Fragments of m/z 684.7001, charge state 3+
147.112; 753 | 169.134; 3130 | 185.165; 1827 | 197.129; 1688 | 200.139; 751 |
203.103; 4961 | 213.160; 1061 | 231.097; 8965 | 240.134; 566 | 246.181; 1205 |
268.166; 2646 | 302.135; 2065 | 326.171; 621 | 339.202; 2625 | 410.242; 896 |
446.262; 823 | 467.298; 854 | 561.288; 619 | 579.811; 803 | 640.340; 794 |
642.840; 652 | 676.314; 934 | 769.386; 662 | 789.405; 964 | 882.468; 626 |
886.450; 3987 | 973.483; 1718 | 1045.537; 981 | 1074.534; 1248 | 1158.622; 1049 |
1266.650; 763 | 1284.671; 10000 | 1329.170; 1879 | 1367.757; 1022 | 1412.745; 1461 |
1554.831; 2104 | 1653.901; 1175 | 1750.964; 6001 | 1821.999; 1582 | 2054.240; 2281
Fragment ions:
ion	m/z
y1 +K	147.11
y2 +V	246.18
y4 +AE	446.26
y5 +D	561.29
y6 +D	676.31
y7 +L	789.41
y8 +P	886.45
y9 +S	973.48
y10 +T	1074.53
y12 +PL	1284.67
y12++	642.84
y13 +K	1412.75
y15 +AA	1554.83
y16 +V	1653.90
y17 +P	1750.96
y18 +A	1822.00
b2 +TE	231.10
b3 +A	302.14
b7	640.34
y12-H2O	1266.65
a2	203.10
int(PV-CO)	169.13
int(PV)	197.13
int(AK)	200.14
int(APV)	268.17
int(PLD)	326.17
int(APVA)	339.20
int(PVAAK)	467.30
Putative peptide: TEAPVAAKPLTSPLDDAEVK (confidence 99%)
Mods: none; Calculated monoisotopic mass: 2051.0787 Da; Precursor error: -0.1 ppm; Cleavages seen: 15 of 19; Protein match: Vesicle-associated membrane protein-associated protein B (Vapb, Q9Z269); Organism: Rattus norvegicus; Observed mass: 2051.078 Da; Order taken from the database: T1-E2, P9-L10, A17-E18

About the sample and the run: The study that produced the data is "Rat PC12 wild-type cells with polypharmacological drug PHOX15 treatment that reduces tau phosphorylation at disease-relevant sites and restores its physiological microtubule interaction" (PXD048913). organism=Rattus norvegicus. NGF-differentiated PC12 cells were lysed in 8 M urea, reduced, alkylated and digested with trypsin/Lys-C; phosphopeptides were enriched with TiO2. Nano-LC on a PepMap C18 column, 180 min gradient, Q Exactive, label-free quantification. Protease used: trypsin. Mass spectrometer used: Q Exactive.